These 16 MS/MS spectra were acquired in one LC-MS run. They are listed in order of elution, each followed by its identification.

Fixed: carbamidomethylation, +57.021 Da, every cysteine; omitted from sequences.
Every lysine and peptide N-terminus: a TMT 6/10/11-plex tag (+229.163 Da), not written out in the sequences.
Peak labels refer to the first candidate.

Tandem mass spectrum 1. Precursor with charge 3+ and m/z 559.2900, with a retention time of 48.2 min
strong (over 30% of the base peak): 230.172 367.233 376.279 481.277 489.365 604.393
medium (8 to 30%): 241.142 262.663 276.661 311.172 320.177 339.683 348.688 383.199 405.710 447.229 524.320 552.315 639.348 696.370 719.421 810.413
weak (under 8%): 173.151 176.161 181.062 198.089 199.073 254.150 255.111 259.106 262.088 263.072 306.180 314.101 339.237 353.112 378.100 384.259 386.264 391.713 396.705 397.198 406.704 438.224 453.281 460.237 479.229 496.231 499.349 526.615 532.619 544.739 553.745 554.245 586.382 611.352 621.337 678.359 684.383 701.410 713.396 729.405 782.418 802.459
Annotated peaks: whole tag at 230.172, b2++ at 241.142, internal SGN at 259.106, internal NM[Oxidation] at 262.088, internal M[Oxidation]D at 263.072, b3++ at 276.661, b4-H2O++ at 311.172, b4++ at 320.177, a1 at 339.237, b5-H2O++ at 339.683, b5++ at 348.688, b1 at 367.233, y1 at 376.279, internal M[Oxidation]DD at 378.100, b6-H2O++ at 396.705, b6-NH3++ at 397.198, b6++ at 405.710, a2 at 453.281, b7++ at 479.229, b2 at 481.277, y2 at 489.365, a3 at 524.320, b3 at 552.315, y3-H2O at 586.382, y3 at 604.393, a4 at 611.352, b4-H2O at 621.337, b4 at 639.348, b5-H2O at 678.359, b5 at 696.370, y4-H2O at 701.410, y4 at 719.421, a6 at 782.418, y5-CH4SO at 802.459, b6 at 810.413
Assignment: HNASGNM[Oxidation]DDLK
Estimated confidence: 0.99
Modified residues: oxidation on M7 | Error: +4.8 ppm | Explained intensity: 82% | Source protein: Aconitate hydratase domain protein (Dhaf_1133, B8FZW9) | Taxon: Desulfitobacterium hafniense

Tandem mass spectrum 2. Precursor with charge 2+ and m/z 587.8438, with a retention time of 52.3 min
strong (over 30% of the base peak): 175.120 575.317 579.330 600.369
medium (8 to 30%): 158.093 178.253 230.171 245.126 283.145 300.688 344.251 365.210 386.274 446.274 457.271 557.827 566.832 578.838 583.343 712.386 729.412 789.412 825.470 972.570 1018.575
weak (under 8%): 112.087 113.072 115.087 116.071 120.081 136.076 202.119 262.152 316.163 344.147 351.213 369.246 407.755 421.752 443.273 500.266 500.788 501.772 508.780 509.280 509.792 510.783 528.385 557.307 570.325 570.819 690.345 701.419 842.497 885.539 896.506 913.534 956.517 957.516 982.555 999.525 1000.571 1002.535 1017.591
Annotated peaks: imm R-NH3 at 112.087, y1-NH3 at 158.093, y1 at 175.120, whole tag at 230.171, y2-NH3 at 245.126, y2 at 262.152, y3-NH3 at 316.163, internal VDE at 344.147, b4++ at 365.210, b1 at 386.274, b5++ at 421.752, y4 at 446.274, b6++ at 457.271, b7++ at 500.788, y5-H2O at 557.307, y5 at 575.317, parent-H2O++ at 578.838, parent-NH3++ at 579.330, b3-NH3 at 583.343, b3 at 600.369, y6 at 690.345, a4 at 701.419, b4-NH3 at 712.386, b4 at 729.412, y7 at 789.412, b5-NH3 at 825.470, b5 at 842.497, a6 at 885.539, b6-NH3 at 896.506, b6 at 913.534, a7 at 972.570, b7-H2O at 982.555, b7 at 1000.571
Assignment: RVDELASR
Estimated confidence: 0.99
Modified residues: only the fixed ones | Error: +5.2 ppm | Explained intensity: 69% | Source protein: NADH-quinone oxidoreductase subunit C (nuoC, B8FRK5) | Taxon: Desulfitobacterium hafniense

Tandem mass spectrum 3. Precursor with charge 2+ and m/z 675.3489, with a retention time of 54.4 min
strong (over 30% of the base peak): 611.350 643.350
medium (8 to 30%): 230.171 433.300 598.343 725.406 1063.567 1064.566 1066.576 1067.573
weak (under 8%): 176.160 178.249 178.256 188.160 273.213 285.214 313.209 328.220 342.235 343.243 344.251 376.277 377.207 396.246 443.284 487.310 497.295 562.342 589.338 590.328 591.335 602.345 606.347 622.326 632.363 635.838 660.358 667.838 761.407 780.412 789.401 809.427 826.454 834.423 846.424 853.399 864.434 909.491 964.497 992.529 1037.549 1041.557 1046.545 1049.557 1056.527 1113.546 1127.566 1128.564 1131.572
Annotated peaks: whole tag at 230.171, y1 at 376.277, b1 at 377.207, y2 at 433.300, y3 at 562.342, parent-CH4SO++ at 643.350, y4 at 725.406, y5-NH3 at 809.427, y5 at 826.454, b5-CH4SO at 853.399, y6-CH4SO at 909.491
Assignment: M[Oxidation]M[Oxidation]TYEGK
Estimated confidence: 0.90
Modified residues: oxidation on M1 and oxidation on M2 | Error: +4.4 ppm | Explained intensity: 27% | Source protein: 6,7-dimethyl-8-ribityllumazine synthase (ribH, B8FXB6) | Taxon: Desulfitobacterium hafniense

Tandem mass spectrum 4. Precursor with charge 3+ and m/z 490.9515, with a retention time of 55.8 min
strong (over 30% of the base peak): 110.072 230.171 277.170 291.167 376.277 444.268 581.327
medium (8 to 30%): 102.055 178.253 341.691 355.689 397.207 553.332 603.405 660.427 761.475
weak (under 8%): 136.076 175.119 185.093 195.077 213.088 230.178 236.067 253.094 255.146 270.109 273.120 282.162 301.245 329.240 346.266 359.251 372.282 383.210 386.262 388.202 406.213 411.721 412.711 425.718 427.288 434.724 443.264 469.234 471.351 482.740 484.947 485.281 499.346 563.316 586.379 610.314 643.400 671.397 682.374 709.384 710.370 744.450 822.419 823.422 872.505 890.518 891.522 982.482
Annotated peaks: imm E at 102.055, imm H at 110.072, whole tag at 230.171, internal DH at 253.094, internal TGN at 273.120, b3-H2O++ at 282.162, b3++ at 291.167, a1 at 301.245, b1 at 329.240, b4++ at 355.689, y1-NH3 at 359.251, y1 at 376.277, b5-H2O++ at 397.207, b5++ at 406.213, b6-H2O++ at 425.718, b6++ at 434.724, b2 at 444.268, y2-H2O at 471.351, b7-H2O++ at 482.740, parent-H2O+++ at 484.947, parent-NH3+++ at 485.281, a3 at 553.332, b3-H2O at 563.316, b3 at 581.327, y3-NH3 at 586.379, y3 at 603.405, y4-NH3 at 643.400, y4 at 660.427, a4 at 682.374, b4 at 710.370, y5-NH3 at 744.450, y5 at 761.475, y6-H2O at 872.505, y6 at 890.518, y6 isotope at 891.522, b7 at 982.482
Assignment: VDHETGNIK
Estimated confidence: 0.99
Modified residues: only the fixed ones | Error: +5.6 ppm | Explained intensity: 80% | Source protein: Rhodanese domain protein (Dhaf_1225, B8G167) | Taxon: Desulfitobacterium hafniense

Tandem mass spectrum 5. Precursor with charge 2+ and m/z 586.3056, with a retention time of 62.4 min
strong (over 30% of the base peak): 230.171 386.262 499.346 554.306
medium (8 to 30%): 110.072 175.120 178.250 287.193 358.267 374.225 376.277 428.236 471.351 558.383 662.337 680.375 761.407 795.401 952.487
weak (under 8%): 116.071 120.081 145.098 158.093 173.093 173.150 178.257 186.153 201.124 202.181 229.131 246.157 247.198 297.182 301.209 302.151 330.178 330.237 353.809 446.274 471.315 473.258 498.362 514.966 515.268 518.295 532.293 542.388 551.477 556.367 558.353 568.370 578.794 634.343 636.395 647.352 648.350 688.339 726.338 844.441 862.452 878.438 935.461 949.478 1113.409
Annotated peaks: imm F at 120.081, y1-NH3 at 158.093, y1 at 175.120, y2-NH3 at 229.131, whole tag at 230.171, y2 at 246.157, y3-NH3 at 330.178, b2-CH4SO at 428.236, y4 at 446.274, b3-CH4SO at 515.268, parent-CH4SO++ at 554.306, b4-CH4SO at 662.337, y6 at 680.375, b4 at 726.338, b5-CH4SO at 761.407, y7 at 795.401, b6-CH4SO at 862.452
Assignment: M[Oxidation]DSFVTAR
Estimated confidence: 0.90
Modified residues: oxidation on M1 | Error: +5.2 ppm | Explained intensity: 41% | Source protein: Hydrogenase, Fe-only (Dhaf_2037, B8FRF9) | Taxon: Desulfitobacterium hafniense

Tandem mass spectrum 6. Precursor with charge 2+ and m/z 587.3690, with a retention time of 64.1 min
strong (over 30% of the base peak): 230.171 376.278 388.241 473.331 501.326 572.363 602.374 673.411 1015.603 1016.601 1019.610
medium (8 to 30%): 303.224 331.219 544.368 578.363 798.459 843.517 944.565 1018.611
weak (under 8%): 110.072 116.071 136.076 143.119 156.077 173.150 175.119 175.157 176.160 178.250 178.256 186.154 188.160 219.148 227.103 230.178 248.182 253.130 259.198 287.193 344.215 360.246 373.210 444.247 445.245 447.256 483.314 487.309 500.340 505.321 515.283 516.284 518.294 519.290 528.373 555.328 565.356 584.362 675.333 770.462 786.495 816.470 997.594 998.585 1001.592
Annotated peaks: internal PE at 227.103, whole tag at 230.171, a1 at 303.224, b1 at 331.219, a2 at 360.246, y1 at 376.278, b2 at 388.241, a3 at 473.331, b3-H2O at 483.314, y2-H2O at 487.309, b3 at 501.326, y2 at 505.321, a4 at 544.368, b4 at 572.363, parent-H2O++ at 578.363, y3-H2O at 584.362, y3 at 602.374, y4 at 673.411, a6 at 770.462, y5 at 786.495, b6 at 798.459, y6 at 843.517
Assignment: TGIAPEK
Estimated confidence: 0.99
Modified residues: only the fixed ones | Error: +5.4 ppm | Explained intensity: 64% | Source protein: Cysteine-rich domain-containing protein (Dhaf_2911, B8FYL1) | Taxon: Desulfitobacterium hafniense

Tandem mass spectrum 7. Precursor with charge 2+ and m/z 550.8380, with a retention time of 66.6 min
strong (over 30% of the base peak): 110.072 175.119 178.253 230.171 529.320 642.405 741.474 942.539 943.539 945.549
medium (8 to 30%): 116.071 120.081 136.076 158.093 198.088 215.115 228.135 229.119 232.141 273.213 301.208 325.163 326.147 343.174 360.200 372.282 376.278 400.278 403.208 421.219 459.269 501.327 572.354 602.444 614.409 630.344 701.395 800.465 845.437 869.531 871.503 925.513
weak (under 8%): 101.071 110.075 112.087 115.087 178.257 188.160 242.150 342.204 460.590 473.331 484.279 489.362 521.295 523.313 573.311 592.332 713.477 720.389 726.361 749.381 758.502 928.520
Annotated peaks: imm Q at 101.071, imm R-NH3 at 112.087, y1-NH3 at 158.093, y1 at 175.119, y2-NH3 at 215.115, whole tag at 230.171, y2 at 232.141, a1 at 273.213, b1 at 301.208, internal VEI at 342.204, y3-NH3 at 343.174, y3 at 360.200, a2 at 372.282, b2 at 400.278, y4 at 459.269, a3 at 501.327, b3 at 529.320, y5 at 572.354, a4 at 614.409, b4 at 642.405, y6 at 701.395, a5 at 713.477, b5 at 741.474, y7 at 800.465, b6 at 869.531
Assignment: AVEIVQGR
Estimated confidence: 0.99
Modified residues: only the fixed ones | Error: +5.6 ppm | Explained intensity: 48% | Source protein: Probable nicotinate-nucleotide pyrophosphorylase [carboxylating] (Dhaf_0158, B8FZE3) | Taxon: Desulfitobacterium hafniense

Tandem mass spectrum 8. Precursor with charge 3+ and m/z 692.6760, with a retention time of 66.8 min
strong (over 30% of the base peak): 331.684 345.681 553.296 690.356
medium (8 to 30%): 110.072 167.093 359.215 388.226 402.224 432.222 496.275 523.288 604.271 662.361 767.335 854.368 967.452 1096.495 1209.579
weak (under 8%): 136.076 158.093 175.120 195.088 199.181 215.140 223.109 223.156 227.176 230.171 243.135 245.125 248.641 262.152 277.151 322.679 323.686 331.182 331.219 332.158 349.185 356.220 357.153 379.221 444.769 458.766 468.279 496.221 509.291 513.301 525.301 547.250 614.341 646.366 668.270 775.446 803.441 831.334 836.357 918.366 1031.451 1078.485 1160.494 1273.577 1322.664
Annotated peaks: imm H at 110.072, imm Y at 136.076, y1-NH3 at 158.093, internal HG-CO at 167.093, y1 at 175.120, internal HG at 195.088, internal IL-CO at 199.181, internal LE-CO at 215.140, internal IL at 227.176, whole tag at 230.171, internal LE at 243.135, y2-NH3 at 245.125, b2++ at 248.641, y2 at 262.152, b3++ at 277.151, a1 at 331.219, y3-NH3 at 332.158, b4++ at 345.681, y3 at 349.185, internal ILE at 356.220, b1 at 359.215, b5++ at 402.224, y4-CH4SO at 432.222, b6++ at 458.766, a2 at 468.279, y4 at 496.221, b2 at 496.275, b7++ at 523.288, a3 at 525.301, y5-CH4SO at 547.250, b3 at 553.296, y6-CH4SO at 604.271, b9-H2O++ at 614.341, a4 at 662.361, y6 at 668.270, b4 at 690.356, y7-CH4SO at 767.335, a5 at 775.446, b5 at 803.441, y7 at 831.334, y8-CH4SO at 854.368, y8 at 918.366, y9-CH4SO at 967.452, y9 at 1031.451, y10-CH4SO at 1096.495, y10 at 1160.494, y11-CH4SO at 1209.579, y11 at 1273.577, y12-CH4SO at 1322.664
Assignment: EHGHILELSYGDM[Oxidation]SSR
Estimated confidence: 0.99
Modified residues: oxidation on M13 | Error: +5.6 ppm | Explained intensity: 75% | Source protein: Ferric uptake regulator, Fur family (Dhaf_4078, B8FT71) | Taxon: Desulfitobacterium hafniense

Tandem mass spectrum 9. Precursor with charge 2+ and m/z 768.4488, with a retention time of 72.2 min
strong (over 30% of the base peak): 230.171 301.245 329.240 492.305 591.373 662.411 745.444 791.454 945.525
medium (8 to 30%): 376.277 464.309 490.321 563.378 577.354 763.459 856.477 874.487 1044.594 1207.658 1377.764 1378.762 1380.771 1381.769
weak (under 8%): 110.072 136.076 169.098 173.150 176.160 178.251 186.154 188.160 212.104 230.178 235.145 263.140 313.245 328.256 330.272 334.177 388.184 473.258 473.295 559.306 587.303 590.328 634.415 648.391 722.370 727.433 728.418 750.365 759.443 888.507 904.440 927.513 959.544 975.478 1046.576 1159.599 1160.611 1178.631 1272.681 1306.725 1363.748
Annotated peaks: imm Y at 136.076, internal PA at 169.098, whole tag at 230.171, internal YV-CO at 235.145, internal YV at 263.140, a1 at 301.245, b1 at 329.240, internal YVA at 334.177, y1 at 376.277, a2 at 464.309, y2-NH3 at 473.295, y2 at 490.321, b2 at 492.305, a3 at 563.378, y3 at 577.354, b3 at 591.373, a4 at 634.415, y4 at 648.391, b4 at 662.411, y5-H2O at 727.433, y5-NH3 at 728.418, y5 at 745.444, parent-H2O++ at 759.443, a5 at 763.459, b5 at 791.454, y6-H2O at 856.477, y6 at 874.487, b6 at 888.507, y7-H2O at 927.513, y7 at 945.525, b7 at 959.544, y8 at 1044.594, b8 at 1046.576, b9 at 1160.611, y9 at 1207.658
Assignment: VYVAEPASNK
Estimated confidence: 0.99
Modified residues: only the fixed ones | Error: +4.5 ppm | Explained intensity: 84% | Source protein: 4Fe-4S ferredoxin iron-sulfur binding domain protein (Dhaf_3360, B8G2M8) | Taxon: Desulfitobacterium hafniense

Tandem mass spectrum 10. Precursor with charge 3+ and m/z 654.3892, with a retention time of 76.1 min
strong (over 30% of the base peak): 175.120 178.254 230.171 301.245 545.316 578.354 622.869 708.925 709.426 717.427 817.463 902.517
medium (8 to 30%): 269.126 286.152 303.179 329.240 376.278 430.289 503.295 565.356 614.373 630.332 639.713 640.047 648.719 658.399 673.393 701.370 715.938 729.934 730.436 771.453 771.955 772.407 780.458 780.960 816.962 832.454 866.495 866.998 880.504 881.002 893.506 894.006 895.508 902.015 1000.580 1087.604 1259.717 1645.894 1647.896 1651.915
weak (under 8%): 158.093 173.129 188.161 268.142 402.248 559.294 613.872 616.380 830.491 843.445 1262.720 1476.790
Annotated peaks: y1-NH3 at 158.093, y1 at 175.120, whole tag at 230.171, y2-NH3 at 286.152, a1 at 301.245, y2 at 303.179, b1 at 329.240, y3 at 402.248, b2 at 430.289, y4 at 503.295, b3 at 545.316, b6++ at 565.356, y5 at 616.380, b7++ at 622.869, parent-NH3+++ at 648.719, b4 at 658.399, b8++ at 673.393, y10++ at 708.925, y10++ isotope at 709.426, y6 at 717.427, b9++ at 729.934, b9++ isotope at 730.436, b10-H2O++ at 771.453, b10-H2O++ isotope at 771.955, b10++ at 780.458, b10++ isotope at 780.960, y12++ at 816.962, y12++ isotope at 817.463, y7 at 832.454
Assignment: VTDINKDTITVQR
Estimated confidence: 0.99
Modified residues: only the fixed ones | Error: +5.0 ppm | Explained intensity: 60% | Source protein: Electron transfer flavoprotein small subunit (Dhaf_2776, B8FX81) | Taxon: Desulfitobacterium hafniense

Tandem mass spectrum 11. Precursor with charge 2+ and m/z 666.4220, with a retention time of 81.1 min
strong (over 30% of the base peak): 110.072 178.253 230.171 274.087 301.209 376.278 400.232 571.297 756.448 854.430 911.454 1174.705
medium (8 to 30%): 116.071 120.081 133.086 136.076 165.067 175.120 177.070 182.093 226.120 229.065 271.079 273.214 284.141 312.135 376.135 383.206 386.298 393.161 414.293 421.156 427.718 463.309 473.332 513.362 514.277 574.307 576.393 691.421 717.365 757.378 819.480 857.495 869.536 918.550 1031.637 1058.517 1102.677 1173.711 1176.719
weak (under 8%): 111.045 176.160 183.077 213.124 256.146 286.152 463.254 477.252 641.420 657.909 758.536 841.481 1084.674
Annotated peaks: whole tag at 230.171, a1 at 273.214, b1 at 301.209, y1 at 376.278, a2 at 386.298, b2 at 414.293, y2 at 463.309, b3 at 513.362, y3 at 576.393, b4 at 641.420, parent-NH3++ at 657.909, y4 at 691.421, b5 at 756.448, y5 at 819.480, b6 at 869.536, y6 at 918.550, y7 at 1031.637
Assignment: ALVQDISK
Estimated confidence: 0.99
Modified residues: only the fixed ones | Error: +5.1 ppm | Explained intensity: 31% | Source protein: Homoserine dehydrogenase (Dhaf_1386, B8G2C4) | Taxon: Desulfitobacterium hafniense

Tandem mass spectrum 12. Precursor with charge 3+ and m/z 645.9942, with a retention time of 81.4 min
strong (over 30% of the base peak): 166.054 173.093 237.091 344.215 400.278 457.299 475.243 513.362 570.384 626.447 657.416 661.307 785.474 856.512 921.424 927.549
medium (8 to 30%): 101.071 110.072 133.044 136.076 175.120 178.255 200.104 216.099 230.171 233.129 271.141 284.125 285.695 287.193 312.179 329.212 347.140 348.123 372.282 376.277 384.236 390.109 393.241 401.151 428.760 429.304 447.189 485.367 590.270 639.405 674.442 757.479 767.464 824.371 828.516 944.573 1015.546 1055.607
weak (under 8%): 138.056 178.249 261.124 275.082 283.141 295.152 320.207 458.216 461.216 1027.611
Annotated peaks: imm H at 110.072, imm C(cam) at 133.044, imm Y at 136.076, y1 at 175.120, whole tag at 230.171, internal CGG at 275.082, b1 at 287.193, y2-NH3 at 295.152, y2 at 312.179, a2 at 372.282, internal CGGD at 390.109, b2 at 400.278, internal DPYA at 447.189, y3-NH3 at 458.216, y7++ at 461.216, y3 at 475.243, a3 at 485.367, b3 at 513.362, y4 at 590.270, b4 at 626.447, y5 at 661.307, y6 at 824.371, y7 at 921.424, b8 at 1015.546
Assignment: GIIICGGDPYADYHR
Estimated confidence: 0.99
Modified residues: only the fixed ones | Error: +5.0 ppm | Explained intensity: 37% | Source protein: 2-succinyl-5-enolpyruvyl-6-hydroxy-3-cyclohexene-1-carboxylate synthase (menD, B8FTY8) | Taxon: Desulfitobacterium hafniense

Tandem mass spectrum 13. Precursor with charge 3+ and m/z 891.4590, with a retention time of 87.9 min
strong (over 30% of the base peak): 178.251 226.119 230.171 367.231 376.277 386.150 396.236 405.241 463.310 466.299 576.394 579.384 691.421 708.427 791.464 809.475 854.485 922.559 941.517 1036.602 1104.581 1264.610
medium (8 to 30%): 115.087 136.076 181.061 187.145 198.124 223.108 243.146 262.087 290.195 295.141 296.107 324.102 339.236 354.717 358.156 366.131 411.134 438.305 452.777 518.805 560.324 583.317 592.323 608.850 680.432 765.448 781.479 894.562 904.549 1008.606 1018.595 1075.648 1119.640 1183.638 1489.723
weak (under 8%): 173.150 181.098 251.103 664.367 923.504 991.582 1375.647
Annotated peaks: imm Y at 136.076, internal PQ-CO at 198.124, internal YS-CO at 223.108, internal PQ at 226.119, whole tag at 230.171, internal YS at 251.103, internal NM[Oxidation] at 262.087, b3++ at 290.195, internal CY-CO at 296.107, internal CY at 324.102, a1 at 339.236, b4++ at 354.717, internal SYD at 366.131, b1 at 367.231, y1 at 376.277, internal PQC at 386.150, b5-H2O++ at 396.236, b5++ at 405.241, internal CYS at 411.134, a2 at 438.305, b6-H2O++ at 452.777, y2 at 463.310, b2 at 466.299, b7++ at 518.805, y3 at 576.394, b3 at 579.384, b8-H2O++ at 583.317, b8++ at 592.323, a4 at 680.432, y4 at 691.421, b4 at 708.427, a5 at 781.479, b5-H2O at 791.464, b5 at 809.475, y5 at 854.485, a6 at 894.562, b6-H2O at 904.549, b6 at 922.559, y6-H2O at 923.504, y6 at 941.517, a7 at 1008.606, b7-H2O at 1018.595, b7 at 1036.602, y7 at 1104.581, b8-CH4SO at 1119.640, b8 at 1183.638, y8 at 1264.610, y9-NH3 at 1375.647, y10 at 1489.723
Assignment: HVLETLNM[Oxidation]PQCYSYDLSK
Estimated confidence: 0.99
Modified residues: oxidation on M8 | Error: +6.0 ppm | Explained intensity: 90% | Source protein: Methyltransferase FkbM family (Dhaf_4179, B8FTU5) | Taxon: Desulfitobacterium hafniense

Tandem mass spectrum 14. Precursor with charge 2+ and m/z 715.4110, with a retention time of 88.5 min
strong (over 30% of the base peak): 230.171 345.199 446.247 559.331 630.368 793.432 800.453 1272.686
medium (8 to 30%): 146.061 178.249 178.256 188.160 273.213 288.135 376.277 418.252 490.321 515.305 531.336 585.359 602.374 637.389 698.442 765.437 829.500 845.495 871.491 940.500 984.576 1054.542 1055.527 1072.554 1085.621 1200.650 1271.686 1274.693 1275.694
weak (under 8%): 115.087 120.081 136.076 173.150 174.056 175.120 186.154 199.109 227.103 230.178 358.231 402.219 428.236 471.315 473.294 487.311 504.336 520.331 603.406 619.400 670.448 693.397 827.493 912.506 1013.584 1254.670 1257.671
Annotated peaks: imm F at 120.081, imm Y at 136.076, whole tag at 230.171, b1 at 345.199, y1 at 376.277, a2 at 418.252, b2-H2O at 428.236, b2 at 446.247, y2-NH3 at 473.294, y2 at 490.321, a3 at 531.336, b3 at 559.331, a4 at 602.374, b4 at 630.368, y3 at 637.389, a5 at 765.437, b5 at 793.432, y4 at 800.453, y5 at 871.491, a6 at 912.506, b6 at 940.500, y6 at 984.576, b7 at 1054.542, y7 at 1085.621
Assignment: DTLAYFNK
Estimated confidence: 0.99
Modified residues: only the fixed ones | Error: +3.9 ppm | Explained intensity: 61% | Source protein: HEPN domain protein (Dhaf_4163, B8FTS9) | Taxon: Desulfitobacterium hafniense

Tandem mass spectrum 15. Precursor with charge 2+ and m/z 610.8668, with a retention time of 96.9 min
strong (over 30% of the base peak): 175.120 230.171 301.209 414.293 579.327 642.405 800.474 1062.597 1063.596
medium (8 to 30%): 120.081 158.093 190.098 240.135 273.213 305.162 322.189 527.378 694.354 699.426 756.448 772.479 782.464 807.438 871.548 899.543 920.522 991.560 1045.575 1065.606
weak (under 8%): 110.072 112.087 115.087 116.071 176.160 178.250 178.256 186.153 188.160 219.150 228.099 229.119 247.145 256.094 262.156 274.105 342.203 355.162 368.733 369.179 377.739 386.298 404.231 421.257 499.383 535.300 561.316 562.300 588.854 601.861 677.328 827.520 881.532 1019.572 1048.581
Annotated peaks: imm R-NH3 at 112.087, imm F at 120.081, y1-NH3 at 158.093, y1 at 175.120, internal VF-CO at 219.150, internal LD at 229.119, whole tag at 230.171, internal VF at 247.145, internal DGT-H2O at 256.094, a1 at 273.213, internal DGT at 274.105, b1 at 301.209, y2-NH3 at 305.162, y2 at 322.189, internal LLD at 342.203, a2 at 386.298, y3-NH3 at 404.231, b2 at 414.293, y3 at 421.257, a3 at 499.383, b3 at 527.378, y5-H2O at 561.316, y5-NH3 at 562.300, y5 at 579.327, parent-H2O++ at 601.861, b4 at 642.405, y6-NH3 at 677.328, y6 at 694.354, b5 at 699.426, a6 at 772.479, b6-H2O at 782.464, b6 at 800.474, y7 at 807.438, a7 at 871.548, b7-H2O at 881.532, b7 at 899.543, y8 at 920.522
Assignment: ALLDGTVFR
Estimated confidence: 0.99
Modified residues: only the fixed ones | Error: +5.1 ppm | Explained intensity: 73% | Source protein: Isocitrate dehydrogenase [NADP] (Dhaf_1523, B8FP50) | Taxon: Desulfitobacterium hafniense

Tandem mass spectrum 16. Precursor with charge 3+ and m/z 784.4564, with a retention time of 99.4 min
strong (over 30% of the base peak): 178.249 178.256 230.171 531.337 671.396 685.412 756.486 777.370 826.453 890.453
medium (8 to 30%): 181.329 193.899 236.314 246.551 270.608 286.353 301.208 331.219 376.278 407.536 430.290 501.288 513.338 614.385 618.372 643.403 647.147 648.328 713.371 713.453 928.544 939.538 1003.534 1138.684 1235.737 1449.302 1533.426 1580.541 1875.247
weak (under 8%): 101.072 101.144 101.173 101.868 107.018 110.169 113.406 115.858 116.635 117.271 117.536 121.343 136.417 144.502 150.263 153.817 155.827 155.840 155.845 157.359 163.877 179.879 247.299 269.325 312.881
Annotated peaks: imm Q at 101.072, whole tag at 230.171, b1 at 301.208, y1 at 376.278, b3 at 501.288, y2 at 513.338, y3 at 614.385, y9++ at 618.372, b4 at 648.328, b5-CH4SO at 713.371, y4 at 713.453, b5 at 777.370, b6-CH4SO at 826.453, b6 at 890.453, y6 at 928.544, b7-CH4SO at 939.538, b7 at 1003.534, y8 at 1138.684, y9 at 1235.737
Assignment: AEAM[Oxidation]EIIIPPLSQVTHK
Estimated confidence: 0.99
Modified residues: oxidation on M4 | Error: +5.9 ppm | Explained intensity: 36% | Source protein: Trk system potassium uptake protein TrkA (Dhaf_2907, B8FYK7) | Taxon: Desulfitobacterium hafniense

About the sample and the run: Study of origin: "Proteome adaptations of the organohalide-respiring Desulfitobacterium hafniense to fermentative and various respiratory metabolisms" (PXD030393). In terms of species, the sample is from Desulfitobacterium hafniense DCB-2. Proteins were cut into peptides with trypsin. Spectra were recorded on Orbitrap Fusion Lumos using HCD fragmentation.